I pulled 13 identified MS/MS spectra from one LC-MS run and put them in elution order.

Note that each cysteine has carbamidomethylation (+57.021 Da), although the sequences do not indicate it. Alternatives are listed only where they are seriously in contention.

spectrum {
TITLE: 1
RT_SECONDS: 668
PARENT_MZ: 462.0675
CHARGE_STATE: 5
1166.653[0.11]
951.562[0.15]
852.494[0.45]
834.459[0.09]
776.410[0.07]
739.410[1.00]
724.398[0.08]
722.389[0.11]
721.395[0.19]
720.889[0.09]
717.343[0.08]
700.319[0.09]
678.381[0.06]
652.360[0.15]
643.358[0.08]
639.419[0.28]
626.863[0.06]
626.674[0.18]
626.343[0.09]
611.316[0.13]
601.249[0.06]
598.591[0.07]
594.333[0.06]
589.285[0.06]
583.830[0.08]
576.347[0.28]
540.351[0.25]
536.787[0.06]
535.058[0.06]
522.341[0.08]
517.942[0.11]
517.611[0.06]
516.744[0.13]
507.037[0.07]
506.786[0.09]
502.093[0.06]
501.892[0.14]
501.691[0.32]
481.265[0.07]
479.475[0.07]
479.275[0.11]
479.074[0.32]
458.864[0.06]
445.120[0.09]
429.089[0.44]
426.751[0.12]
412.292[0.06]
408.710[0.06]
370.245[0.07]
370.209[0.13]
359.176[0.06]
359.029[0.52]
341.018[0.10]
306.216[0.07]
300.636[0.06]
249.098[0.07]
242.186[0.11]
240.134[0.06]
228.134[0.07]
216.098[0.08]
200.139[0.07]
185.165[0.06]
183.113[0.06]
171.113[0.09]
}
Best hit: GLIKQVVQHHSQVIYTRATK
Certainty: 99%
Modified residues: none
Theoretical neutral mass: 2305.3019 Da
Neutral mass: 2305.301 Da
Residues the ladder does not order: G1-L2, I3-K4, V7-Q8, S11-Q12, T16-K20
Labelled peaks:
576.347 → y5
739.410 → y6 +Y
370.209 → y6++
852.494 → y7 +I
426.751 → y7++
951.562 → y8 +V
1166.653 → y10 +SQ
583.830 → y10++
652.360 → y11++ +H
720.889 → y12++ +H
834.459 → y14++ +VQ
171.113 → b2 +GL
412.292 → b4 +IK
540.351 → b5 +Q
639.419 → b6 +V
678.381 → b12++
721.395 → y6-H2O
722.389 → y6-NH3
643.358 → y11-H2O++
776.410 → y13-NH3++
522.341 → b5-H2O
200.139 → internal-QV-CO
216.098 → internal-SQ
228.134 → internal-QV
242.186 → internal-IK
370.245 → internal-IKQ

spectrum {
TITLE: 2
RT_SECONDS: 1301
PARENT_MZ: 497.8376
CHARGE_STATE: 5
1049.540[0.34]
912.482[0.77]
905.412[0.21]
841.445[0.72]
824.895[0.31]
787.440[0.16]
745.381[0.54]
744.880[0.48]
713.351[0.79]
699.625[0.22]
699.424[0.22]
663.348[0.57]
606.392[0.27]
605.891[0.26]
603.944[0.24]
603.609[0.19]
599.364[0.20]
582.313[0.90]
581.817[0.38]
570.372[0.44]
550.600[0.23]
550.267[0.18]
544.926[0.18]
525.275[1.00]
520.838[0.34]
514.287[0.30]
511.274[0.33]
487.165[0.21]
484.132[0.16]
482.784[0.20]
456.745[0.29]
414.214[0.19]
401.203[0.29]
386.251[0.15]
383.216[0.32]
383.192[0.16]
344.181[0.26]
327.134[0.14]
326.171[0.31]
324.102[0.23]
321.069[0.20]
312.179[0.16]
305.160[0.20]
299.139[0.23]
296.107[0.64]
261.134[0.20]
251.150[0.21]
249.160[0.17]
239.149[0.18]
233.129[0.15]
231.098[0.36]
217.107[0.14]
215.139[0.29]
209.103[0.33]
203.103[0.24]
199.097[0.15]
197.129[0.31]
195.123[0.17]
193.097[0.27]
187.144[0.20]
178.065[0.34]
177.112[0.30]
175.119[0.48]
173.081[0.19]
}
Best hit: ITELGYCCYYIHAKMAQAHR
Certainty: 99%
Modified residues: only the fixed ones
Theoretical neutral mass: 2484.1501 Da
Neutral mass: 2484.152 Da
Residues the ladder does not order: I1-T2, L4-G5
Labelled peaks:
175.119 → y1 +R
312.179 → y2 +H
383.216 → y3 +A
511.274 → y4 +Q
582.313 → y5 +A
713.351 → y6 +M
841.445 → y7 +K
912.482 → y8 +A
456.745 → y8++
1049.540 → y9 +H
525.275 → y9++
581.817 → y10++ +I
663.348 → y11++ +Y
744.880 → y12++ +Y
824.895 → y13++ +C
550.267 → y13+++
603.609 → y14+++ +C
215.139 → b2 +IT
344.181 → b3 +E
514.287 → b5 +LG
197.129 → b2-H2O
326.171 → b3-H2O
187.144 → a2
203.103 → internal-TE-CO
209.103 → internal-HA
231.098 → internal-TE
251.150 → internal-IH
296.107 → internal-YC-CO
299.139 → internal-YY-CO
321.069 → internal-CC
324.102 → internal-YC
327.134 → internal-YY
401.203 → internal-TELG
414.214 → internal-YIH
484.132 → internal-YCC
487.165 → internal-CYY
550.600 → y13+++ isotope
603.944 → y14+++ isotope
745.381 → y12++ isotope

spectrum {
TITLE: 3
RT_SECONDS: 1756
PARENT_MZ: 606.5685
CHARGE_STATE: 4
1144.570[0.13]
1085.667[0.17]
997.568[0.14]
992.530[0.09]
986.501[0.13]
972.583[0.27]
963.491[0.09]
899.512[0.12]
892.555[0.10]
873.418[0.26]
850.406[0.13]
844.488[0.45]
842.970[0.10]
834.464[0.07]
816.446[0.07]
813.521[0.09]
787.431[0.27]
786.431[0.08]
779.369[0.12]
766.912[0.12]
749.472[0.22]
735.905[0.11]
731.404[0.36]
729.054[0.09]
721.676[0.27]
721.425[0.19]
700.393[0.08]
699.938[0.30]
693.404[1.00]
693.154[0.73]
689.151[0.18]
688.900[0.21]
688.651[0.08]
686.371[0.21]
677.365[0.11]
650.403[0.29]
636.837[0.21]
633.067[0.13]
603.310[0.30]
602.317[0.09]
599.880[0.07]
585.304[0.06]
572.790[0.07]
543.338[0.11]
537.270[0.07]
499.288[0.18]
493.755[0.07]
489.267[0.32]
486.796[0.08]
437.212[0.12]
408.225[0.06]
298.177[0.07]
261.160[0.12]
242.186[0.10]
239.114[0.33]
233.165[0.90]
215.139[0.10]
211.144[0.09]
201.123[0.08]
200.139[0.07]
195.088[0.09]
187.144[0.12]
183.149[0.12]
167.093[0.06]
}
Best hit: THTTAVSARMLYKLANQEGGFK
Certainty: 90%
Modified residues: none
Theoretical neutral mass: 2422.2427 Da
Neutral mass: 2422.245 Da
Residues the ladder does not order: T1-H2, T3-L11, Y12-K13, N16-Q17, G19-K22
Labelled peaks:
408.225 → y4
537.270 → y5 +E
779.369 → y7 +NQ
850.406 → y8 +A
963.491 → y9 +L
729.054 → y20+++
239.114 → b2 +TH
585.304 → b11++
787.431 → b14++ +YKL
602.317 → precursor-NH3++++

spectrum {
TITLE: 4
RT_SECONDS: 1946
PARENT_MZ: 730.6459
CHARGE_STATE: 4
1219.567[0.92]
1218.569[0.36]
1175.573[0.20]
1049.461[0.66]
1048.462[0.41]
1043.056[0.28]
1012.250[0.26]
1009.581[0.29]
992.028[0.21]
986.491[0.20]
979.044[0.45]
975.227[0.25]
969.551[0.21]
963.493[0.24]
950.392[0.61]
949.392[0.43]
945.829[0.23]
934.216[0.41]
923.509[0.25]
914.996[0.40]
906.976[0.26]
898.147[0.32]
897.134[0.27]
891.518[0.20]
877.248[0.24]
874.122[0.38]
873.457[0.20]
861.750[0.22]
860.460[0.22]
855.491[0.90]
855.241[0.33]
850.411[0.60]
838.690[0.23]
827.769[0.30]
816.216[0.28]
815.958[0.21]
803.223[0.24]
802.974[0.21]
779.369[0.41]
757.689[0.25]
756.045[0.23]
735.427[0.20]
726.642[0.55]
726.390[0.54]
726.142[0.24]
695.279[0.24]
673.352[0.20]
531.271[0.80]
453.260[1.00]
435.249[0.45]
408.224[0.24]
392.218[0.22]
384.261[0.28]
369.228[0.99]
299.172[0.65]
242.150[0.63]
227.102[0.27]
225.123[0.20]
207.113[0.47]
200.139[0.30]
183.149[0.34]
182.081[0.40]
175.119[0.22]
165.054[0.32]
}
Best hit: NLLRTHTTAVSARMLYKLANQEGGFK
Certainty: 90%
Modified residues: none
Theoretical neutral mass: 2918.5549 Da
Neutral mass: 2918.554 Da
Residues the ladder does not order: N1-L2, R4-H6, A9-V10, S11-Y16, N20-E22, G23-K26
Labelled peaks:
408.224 → y4
779.369 → y7 +NQE
850.411 → y8 +A
963.493 → y9 +L
906.976 → y16++
992.028 → y18++ +AV
860.460 → y23+++
898.147 → y24+++ +L
735.427 → b6
914.996 → b16++
979.044 → b17++ +K
200.139 → a2
726.142 → precursor-H2O++++
726.390 → precursor-NH3++++
726.642 → precursor-NH3++++ isotope

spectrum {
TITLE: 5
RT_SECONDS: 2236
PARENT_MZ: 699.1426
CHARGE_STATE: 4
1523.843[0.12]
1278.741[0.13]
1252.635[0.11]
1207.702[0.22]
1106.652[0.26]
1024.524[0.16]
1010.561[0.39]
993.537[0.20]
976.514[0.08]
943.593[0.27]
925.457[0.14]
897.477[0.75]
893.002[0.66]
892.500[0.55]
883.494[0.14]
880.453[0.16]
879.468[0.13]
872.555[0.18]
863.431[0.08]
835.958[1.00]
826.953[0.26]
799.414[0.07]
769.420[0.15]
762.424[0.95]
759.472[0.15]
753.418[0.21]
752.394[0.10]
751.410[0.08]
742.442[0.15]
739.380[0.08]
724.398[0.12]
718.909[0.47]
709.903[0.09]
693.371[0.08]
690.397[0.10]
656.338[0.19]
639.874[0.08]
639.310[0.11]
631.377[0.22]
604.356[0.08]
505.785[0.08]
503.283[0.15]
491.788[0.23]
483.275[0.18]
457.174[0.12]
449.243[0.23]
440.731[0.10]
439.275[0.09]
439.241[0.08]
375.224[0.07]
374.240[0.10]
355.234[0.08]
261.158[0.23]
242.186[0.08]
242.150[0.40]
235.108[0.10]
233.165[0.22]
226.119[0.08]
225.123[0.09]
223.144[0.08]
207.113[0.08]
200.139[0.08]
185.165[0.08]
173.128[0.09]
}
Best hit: IQLKNENGIIFSGTATYALKKELNK
Certainty: 99%
Modified residues: none
Theoretical neutral mass: 2792.5436 Da
Neutral mass: 2792.541 Da
Residues the ladder does not order: I1-Q2, K4-G8, N24-K25
Labelled peaks:
261.158 → y2 +NK
374.240 → y3 +L
503.283 → y4 +E
631.377 → y5 +K
759.472 → y6 +K
872.555 → y7 +L
943.593 → y8 +A
1106.652 → y9 +Y
1207.702 → y10 +T
604.356 → y10++
1278.741 → y11 +A
639.874 → y11++
690.397 → y12++ +T
718.909 → y13++ +G
1523.843 → y14 +S
762.424 → y14++
835.958 → y15++ +F
892.500 → y16++ +I
242.150 → b2 +IQ
355.234 → b3 +L
897.477 → b8
449.243 → b8++
1010.561 → b9 +I
505.785 → b9++
742.442 → y6-NH3
709.903 → y13-H2O++
753.418 → y14-H2O++
826.953 → y15-H2O++
883.494 → y16-H2O++
225.123 → b2-NH3
233.165 → b4-H2O++
879.468 → b8-H2O
880.453 → b8-NH3
440.731 → b8-NH3++
993.537 → b9-NH3
207.113 → internal-FS-CO
235.108 → internal-FS
242.186 → internal-LK
893.002 → y16++ isotope

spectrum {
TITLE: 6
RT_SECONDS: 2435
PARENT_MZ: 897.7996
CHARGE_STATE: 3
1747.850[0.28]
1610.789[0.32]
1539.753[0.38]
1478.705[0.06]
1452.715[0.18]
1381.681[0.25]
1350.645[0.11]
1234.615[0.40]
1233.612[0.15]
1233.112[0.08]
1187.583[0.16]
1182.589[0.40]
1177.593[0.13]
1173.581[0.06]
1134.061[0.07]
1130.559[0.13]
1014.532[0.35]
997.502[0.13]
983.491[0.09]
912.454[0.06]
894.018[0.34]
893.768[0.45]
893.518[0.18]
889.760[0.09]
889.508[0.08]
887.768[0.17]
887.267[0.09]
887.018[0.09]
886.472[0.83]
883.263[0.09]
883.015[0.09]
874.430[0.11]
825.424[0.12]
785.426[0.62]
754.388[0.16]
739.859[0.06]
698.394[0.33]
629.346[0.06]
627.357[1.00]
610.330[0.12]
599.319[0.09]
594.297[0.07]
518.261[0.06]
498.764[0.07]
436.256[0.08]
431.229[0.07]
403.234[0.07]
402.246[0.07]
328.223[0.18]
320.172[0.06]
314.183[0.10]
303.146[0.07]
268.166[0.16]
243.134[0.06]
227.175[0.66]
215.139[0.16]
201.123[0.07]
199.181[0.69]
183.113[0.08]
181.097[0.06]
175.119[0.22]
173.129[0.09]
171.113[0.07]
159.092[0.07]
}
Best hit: LLTPGLYSVHASAFGYQTSAPQQVR
Certainty: 99%
Modified residues: none
Theoretical neutral mass: 2690.3816 Da
Neutral mass: 2690.377 Da
Residues the ladder does not order: G5-V9, P21-Q22, Q23-V24
Labelled peaks:
175.119 → y1 +R
402.246 → y3 +QV
627.357 → y5 +PQ
314.183 → y5++
698.394 → y6 +A
785.426 → y7 +S
886.472 → y8 +T
1014.532 → y9 +Q
1177.593 → y10 +Y
1234.615 → y11 +G
1381.681 → y12 +F
1452.715 → y13 +A
1539.753 → y14 +S
1610.789 → y15 +A
1747.850 → y16 +H
874.430 → y16++
1134.061 → y21++
1182.589 → y22++ +P
1233.112 → y23++ +T
227.175 → b2 +LL
328.223 → b3 +T
997.502 → b19++
610.330 → y5-NH3
498.764 → y9-H2O++
1173.581 → y22-H2O++
199.181 → a2
171.113 → internal-GL
215.139 → internal-LT
268.166 → internal-PGL
431.229 → internal-PGLY
518.261 → internal-PGLYS
1233.612 → y23++ isotope

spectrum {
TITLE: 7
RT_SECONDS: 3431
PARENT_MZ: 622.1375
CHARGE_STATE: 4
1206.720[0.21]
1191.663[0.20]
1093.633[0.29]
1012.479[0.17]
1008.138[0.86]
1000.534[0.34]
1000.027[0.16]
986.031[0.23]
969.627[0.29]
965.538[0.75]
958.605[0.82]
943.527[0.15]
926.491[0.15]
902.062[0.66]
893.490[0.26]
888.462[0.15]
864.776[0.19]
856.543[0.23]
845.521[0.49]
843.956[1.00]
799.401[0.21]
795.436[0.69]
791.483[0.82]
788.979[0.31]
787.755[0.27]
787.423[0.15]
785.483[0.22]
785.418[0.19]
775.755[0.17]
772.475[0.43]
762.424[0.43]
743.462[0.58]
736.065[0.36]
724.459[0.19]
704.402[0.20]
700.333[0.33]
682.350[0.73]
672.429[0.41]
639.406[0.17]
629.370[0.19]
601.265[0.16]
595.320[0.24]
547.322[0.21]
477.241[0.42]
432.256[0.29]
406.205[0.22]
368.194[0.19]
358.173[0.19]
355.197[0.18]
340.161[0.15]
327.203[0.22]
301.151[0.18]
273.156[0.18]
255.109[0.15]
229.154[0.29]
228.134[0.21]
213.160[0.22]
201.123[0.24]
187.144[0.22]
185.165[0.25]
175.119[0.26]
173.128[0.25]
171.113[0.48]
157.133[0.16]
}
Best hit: LGSGGVVLLLNKKLKGIISYGSIR
Certainty: 99%
Modified residues: none
Theoretical neutral mass: 2484.5156 Da
Neutral mass: 2484.521 Da
Residues the ladder does not order: G5-V6, N11-K13, G16-I17, G21-I23
Labelled peaks:
175.119 → y1 +R
432.256 → y4 +GSI
595.320 → y5 +Y
682.350 → y6 +S
795.436 → y7 +I
965.538 → y9 +GI
1093.633 → y10 +K
547.322 → y10++
1206.720 → y11 +L
788.979 → y14++ +NKK
845.521 → y15++ +L
902.062 → y16++ +L
958.605 → y17++ +L
639.406 → y17+++
1008.138 → y18++ +V
672.429 → y18+++
724.459 → y20+++ +GV
743.462 → y21+++ +G
772.475 → y22+++ +S
791.483 → y23+++ +G
171.113 → b2 +LG
173.128 → internal-IS-CO
185.165 → internal-VL-CO
201.123 → internal-IS
213.160 → internal-VL
228.134 → internal-LN
301.151 → internal-SGGV

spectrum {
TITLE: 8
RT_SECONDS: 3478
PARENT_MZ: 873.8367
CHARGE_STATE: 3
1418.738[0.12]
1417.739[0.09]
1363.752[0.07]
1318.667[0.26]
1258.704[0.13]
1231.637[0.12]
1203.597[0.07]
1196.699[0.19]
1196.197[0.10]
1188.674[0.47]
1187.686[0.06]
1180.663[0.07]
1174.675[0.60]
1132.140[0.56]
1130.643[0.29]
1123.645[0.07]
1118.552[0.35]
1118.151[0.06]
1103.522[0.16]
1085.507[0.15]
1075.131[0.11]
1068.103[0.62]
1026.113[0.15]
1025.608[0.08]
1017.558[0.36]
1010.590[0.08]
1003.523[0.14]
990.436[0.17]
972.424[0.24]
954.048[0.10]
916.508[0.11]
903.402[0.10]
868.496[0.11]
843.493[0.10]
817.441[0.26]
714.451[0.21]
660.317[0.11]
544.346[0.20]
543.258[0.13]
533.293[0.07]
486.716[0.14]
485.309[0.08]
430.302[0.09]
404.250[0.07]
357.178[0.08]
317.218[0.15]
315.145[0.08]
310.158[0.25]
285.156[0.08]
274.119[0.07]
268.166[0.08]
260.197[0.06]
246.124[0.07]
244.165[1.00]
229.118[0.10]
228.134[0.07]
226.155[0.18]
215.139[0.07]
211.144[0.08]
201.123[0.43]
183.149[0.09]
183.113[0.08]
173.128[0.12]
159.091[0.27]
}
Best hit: DLQNVNITLRILYRPIPDQLPK
Certainty: 90%
Modified residues: none
Theoretical neutral mass: 2618.4908 Da
Neutral mass: 2618.488 Da
Residues the ladder does not order: D1-L2, N4-V5, N6-P17, P21-K22
Labelled peaks:
244.165 → y2 +PK
485.309 → y4 +QL
1025.608 → y17++
1196.197 → y20++ +QNV
229.118 → b2 +DL
357.178 → b3 +Q
1010.590 → b17++
1068.103 → b18++ +D
1132.140 → b19++ +Q
1188.674 → b20++ +L
226.155 → y2-H2O
1123.645 → y19-NH3++
1187.686 → y20-NH3++
201.123 → a2
1026.113 → y17++ isotope
1196.699 → y20++ isotope

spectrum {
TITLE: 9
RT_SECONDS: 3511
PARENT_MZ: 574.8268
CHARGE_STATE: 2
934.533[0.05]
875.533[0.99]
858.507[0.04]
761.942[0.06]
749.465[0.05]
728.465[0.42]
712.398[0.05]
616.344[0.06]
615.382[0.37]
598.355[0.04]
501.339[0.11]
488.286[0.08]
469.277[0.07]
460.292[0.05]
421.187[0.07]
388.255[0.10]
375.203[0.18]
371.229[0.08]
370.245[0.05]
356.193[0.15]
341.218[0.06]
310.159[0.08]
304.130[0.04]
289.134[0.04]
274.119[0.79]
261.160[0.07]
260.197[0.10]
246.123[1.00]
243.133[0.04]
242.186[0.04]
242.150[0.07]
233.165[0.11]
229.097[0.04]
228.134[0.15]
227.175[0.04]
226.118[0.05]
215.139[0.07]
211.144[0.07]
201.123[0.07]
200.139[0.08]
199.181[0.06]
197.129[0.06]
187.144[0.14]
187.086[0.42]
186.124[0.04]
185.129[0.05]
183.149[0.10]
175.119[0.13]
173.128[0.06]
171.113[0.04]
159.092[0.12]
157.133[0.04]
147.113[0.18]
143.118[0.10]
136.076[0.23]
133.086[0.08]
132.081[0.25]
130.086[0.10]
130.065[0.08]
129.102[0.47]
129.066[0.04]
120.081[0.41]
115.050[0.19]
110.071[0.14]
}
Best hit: SWFINLQIK
Certainty: 99%
Modified residues: none
Theoretical neutral mass: 1147.6390 Da
Neutral mass: 1147.639 Da
Residues the ladder does not order: S1-W2
Labelled peaks:
147.113 → y1 +K
260.197 → y2 +I
388.255 → y3 +Q
501.339 → y4 +L
615.382 → y5 +N
728.465 → y6 +I
875.533 → y7 +F
274.119 → b2 +SW
421.187 → b3 +F
129.102 → y1-H2O
130.086 → y1-NH3
242.186 → y2-H2O
370.245 → y3-H2O
371.229 → y3-NH3
598.355 → y5-NH3
858.507 → y7-NH3
246.123 → a2
200.139 → internal-IN-CO
228.134 → internal-IN
233.165 → internal-FI-CO
242.150 → internal-LQ
261.160 → internal-FI
341.218 → internal-INL
356.193 → internal-NLQ
375.203 → internal-FIN
469.277 → internal-INLQ
488.286 → internal-FINL
120.081 → imm. F
159.092 → imm. W

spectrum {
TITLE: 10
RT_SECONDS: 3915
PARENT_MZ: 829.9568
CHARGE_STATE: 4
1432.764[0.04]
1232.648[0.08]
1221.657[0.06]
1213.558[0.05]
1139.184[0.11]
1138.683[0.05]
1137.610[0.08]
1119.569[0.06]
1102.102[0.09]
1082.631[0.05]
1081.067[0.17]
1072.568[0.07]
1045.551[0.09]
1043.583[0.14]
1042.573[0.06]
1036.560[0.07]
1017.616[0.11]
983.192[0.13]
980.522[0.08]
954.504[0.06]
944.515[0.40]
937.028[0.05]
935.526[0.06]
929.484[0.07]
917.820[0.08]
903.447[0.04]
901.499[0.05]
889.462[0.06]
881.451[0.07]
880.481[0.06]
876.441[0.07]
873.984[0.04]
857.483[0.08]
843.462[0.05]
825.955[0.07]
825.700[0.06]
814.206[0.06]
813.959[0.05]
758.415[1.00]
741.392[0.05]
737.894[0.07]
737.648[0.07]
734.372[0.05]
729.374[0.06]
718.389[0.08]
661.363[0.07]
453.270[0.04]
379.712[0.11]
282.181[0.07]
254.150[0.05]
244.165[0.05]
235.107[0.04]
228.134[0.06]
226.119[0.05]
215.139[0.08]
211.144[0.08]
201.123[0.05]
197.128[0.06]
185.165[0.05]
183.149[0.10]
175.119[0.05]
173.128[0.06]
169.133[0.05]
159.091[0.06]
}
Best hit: EGIDLKYTAQISLKQALCGALVSVPTLQGSR
Certainty: 90%
Modified residues: only the fixed ones
Theoretical neutral mass: 3315.7861 Da
Neutral mass: 3315.798 Da
Residues the ladder does not order: E1-Q10, S12-L13, K14-A16, C18-G19, T26-S30
Labelled peaks:
175.119 → y1 +R
661.363 → y6
758.415 → y7 +P
379.712 → y7++
857.483 → y8 +V
944.515 → y9 +S
1043.583 → y10 +V
1119.569 → b10
1232.648 → b11 +I
1432.764 → b13 +SL
880.481 → b16++ +KQA
937.028 → b17++ +L
1045.551 → b19++ +CG
1081.067 → b20++ +A
1137.610 → b21++ +L
741.392 → y7-NH3
903.447 → b8-NH3
1221.657 → b23-H2O++
825.700 → precursor-NH3++++
169.133 → internal-VP-CO
173.128 → internal-IS-CO
197.128 → internal-VP
201.123 → internal-IS
215.139 → internal-TL
825.955 → precursor-NH3++++ isotope

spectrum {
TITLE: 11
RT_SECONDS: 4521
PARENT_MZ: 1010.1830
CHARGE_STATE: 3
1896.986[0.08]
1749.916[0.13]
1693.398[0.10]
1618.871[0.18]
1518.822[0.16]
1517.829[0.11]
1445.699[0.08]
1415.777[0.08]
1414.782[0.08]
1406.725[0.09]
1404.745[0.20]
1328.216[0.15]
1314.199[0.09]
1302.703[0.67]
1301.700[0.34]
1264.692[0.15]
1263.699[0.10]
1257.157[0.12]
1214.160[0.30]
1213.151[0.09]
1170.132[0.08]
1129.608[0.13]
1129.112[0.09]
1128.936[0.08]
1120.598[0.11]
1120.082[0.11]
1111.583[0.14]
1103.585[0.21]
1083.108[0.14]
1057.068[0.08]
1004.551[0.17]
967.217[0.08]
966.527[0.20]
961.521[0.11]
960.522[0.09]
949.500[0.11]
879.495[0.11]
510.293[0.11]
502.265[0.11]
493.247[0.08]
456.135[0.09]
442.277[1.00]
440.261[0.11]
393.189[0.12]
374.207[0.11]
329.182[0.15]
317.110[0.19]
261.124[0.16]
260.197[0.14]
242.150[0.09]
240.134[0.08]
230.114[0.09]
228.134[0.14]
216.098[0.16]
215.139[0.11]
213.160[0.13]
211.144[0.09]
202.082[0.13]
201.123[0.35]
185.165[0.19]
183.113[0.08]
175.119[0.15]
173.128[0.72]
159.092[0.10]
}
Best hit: SISNDSSVQTLFMTLTSLHSQQLSYIK
Certainty: 99%
Modified residues: none
Theoretical neutral mass: 3027.5223 Da
Neutral mass: 3027.527 Da
Residues the ladder does not order: S1-I2, S3-S6, S7-V8, Q9-L11, T16-L18, Q21-L23, S24-Y25, I26-K27
Labelled peaks:
260.197 → y2 +IK
510.293 → y4 +SY
879.495 → y7 +QQL
966.527 → y8 +S
1103.585 → y9 +H
1404.745 → y12 +TSL
1517.829 → y13 +L
1618.871 → y14 +T
1749.916 → y15 +M
1896.986 → y16 +F
1120.082 → y19++ +QTL
1213.151 → y21++ +SV
201.123 → b2 +SI
949.500 → y8-NH3
1111.583 → y19-NH3++
183.113 → b2-H2O
173.128 → a2
317.110 → internal-SND
329.182 → internal-VQT
493.247 → internal-TLFM
1518.822 → y13 isotope

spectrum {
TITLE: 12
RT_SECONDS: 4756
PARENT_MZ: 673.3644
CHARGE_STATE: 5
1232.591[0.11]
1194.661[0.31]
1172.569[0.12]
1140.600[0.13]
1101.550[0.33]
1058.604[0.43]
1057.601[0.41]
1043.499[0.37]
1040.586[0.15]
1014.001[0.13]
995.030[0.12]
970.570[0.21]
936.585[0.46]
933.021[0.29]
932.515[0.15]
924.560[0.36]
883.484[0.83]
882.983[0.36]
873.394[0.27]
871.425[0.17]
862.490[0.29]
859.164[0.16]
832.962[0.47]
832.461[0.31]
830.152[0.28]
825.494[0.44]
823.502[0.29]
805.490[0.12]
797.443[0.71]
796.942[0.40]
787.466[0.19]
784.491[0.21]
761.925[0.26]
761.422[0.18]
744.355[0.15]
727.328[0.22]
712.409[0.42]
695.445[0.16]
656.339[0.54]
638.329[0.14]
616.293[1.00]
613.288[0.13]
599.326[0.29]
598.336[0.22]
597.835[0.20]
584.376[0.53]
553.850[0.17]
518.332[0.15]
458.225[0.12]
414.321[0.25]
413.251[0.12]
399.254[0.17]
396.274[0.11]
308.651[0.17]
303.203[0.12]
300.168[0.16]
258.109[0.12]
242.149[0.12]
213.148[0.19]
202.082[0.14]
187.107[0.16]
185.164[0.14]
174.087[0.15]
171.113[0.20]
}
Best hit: GLAPKLVGSLVAMVVSDRVADQLGLEQPEENK
Certainty: 90%
Modified residues: none
Theoretical neutral mass: 3361.7915 Da
Neutral mass: 3361.786 Da
Residues the ladder does not order: G1-L2, P4-S9, M13-V14, V15-L23, G24-L25, P28-K32
Labelled peaks:
616.293 → y5
308.651 → y5++
744.355 → y6 +Q
873.394 → y7 +E
1043.499 → y9 +GL
1014.001 → y18++
171.113 → b2 +GL
242.149 → b3 +A
823.502 → b9
936.585 → b10 +L
518.332 → b11++ +V
553.850 → b12++ +A
727.328 → y6-NH3
805.490 → b9-H2O

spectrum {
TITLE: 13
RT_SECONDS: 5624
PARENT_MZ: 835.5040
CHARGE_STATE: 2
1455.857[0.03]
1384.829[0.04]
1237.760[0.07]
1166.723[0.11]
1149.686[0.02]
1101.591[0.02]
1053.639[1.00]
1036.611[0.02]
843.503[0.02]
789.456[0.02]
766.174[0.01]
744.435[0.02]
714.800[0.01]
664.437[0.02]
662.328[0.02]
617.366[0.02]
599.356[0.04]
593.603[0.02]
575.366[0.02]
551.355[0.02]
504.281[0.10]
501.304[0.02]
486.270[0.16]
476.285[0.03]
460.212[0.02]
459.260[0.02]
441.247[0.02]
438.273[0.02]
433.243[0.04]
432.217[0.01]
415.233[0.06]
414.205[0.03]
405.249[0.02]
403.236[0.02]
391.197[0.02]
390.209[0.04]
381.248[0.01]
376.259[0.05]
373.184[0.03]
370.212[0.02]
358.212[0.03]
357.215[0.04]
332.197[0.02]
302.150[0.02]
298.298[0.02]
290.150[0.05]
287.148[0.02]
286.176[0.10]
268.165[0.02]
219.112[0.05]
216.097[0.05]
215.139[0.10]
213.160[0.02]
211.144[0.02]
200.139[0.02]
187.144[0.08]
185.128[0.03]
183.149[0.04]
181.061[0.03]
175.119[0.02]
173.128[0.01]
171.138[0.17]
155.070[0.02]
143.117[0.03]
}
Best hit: TLAFAIPIVQLLSQR
Certainty: 99%
Modified residues: none
Theoretical neutral mass: 1668.9927 Da
Neutral mass: 1668.993 Da
Residues the ladder does not order: T1-L2, P7-I8, Q10-L12, S13-Q14
Labelled peaks:
175.119 → y1 +R
390.209 → y3 +SQ
744.435 → y6 +QLL
843.503 → y7 +V
1053.639 → y9 +PI
1166.723 → y10 +I
1237.760 → y11 +A
1384.829 → y12 +F
1455.857 → y13 +A
215.139 → b2 +TL
286.176 → b3 +A
433.243 → b4 +F
504.281 → b5 +A
617.366 → b6 +I
373.184 → y3-NH3
268.165 → b3-H2O
415.233 → b4-H2O
486.270 → b5-H2O
599.356 → b6-H2O
1036.611 → b10-H2O
187.144 → a2
405.249 → a4
476.285 → a5
183.149 → internal-IP-CO
185.128 → internal-LA
211.144 → internal-IP
213.160 → internal-IV
216.097 → internal-SQ
219.112 → internal-AF
290.150 → internal-AFA
332.197 → internal-LAF
403.236 → internal-LAFA
438.273 → internal-PIVQ
551.355 → internal-PIVQL
664.437 → internal-PIVQLL

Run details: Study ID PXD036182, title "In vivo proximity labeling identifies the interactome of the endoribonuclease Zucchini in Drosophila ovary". Source organism: Drosophila melanogaster. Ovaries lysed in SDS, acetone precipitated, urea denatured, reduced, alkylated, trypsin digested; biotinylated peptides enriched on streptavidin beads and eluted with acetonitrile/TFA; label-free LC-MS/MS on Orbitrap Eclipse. Recorded for this sample: material: ovary; genotype: transgenic Zucchini-TurboID; treatment: bait: Zucchini-TurboID; extract: streptavidin-enriched biotinylated peptides. Cleavage enzyme: trypsin. Fragmentation by HCD; spectra measured on Orbitrap Eclipse.